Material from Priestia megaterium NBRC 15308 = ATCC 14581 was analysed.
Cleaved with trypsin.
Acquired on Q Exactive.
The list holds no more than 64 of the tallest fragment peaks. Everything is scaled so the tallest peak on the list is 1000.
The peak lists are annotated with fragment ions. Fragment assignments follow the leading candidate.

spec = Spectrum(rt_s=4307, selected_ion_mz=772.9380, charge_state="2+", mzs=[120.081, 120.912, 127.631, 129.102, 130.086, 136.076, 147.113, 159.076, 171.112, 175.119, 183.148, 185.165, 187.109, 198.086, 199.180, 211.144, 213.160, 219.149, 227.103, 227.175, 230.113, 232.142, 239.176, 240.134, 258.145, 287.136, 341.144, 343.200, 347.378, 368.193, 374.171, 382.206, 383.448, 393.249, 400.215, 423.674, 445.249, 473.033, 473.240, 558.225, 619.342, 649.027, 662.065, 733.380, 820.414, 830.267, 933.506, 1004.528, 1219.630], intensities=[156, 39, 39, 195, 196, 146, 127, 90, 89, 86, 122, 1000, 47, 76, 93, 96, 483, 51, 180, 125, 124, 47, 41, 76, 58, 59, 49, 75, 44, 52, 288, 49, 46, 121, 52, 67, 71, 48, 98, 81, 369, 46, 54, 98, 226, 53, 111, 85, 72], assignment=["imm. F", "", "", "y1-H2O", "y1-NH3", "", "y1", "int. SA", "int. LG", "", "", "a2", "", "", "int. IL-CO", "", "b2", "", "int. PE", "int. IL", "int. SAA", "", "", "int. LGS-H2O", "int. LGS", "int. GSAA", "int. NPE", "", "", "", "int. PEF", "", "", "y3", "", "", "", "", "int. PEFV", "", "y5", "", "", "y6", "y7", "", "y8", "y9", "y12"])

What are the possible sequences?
{"VILGSAAISNPEFVK": "very high"}

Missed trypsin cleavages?
No.

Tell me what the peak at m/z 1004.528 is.
m/z 1004.528 is identified as y9, representing the last 9 residues (AISNPEFVK), charge 1+.

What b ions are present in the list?
b2.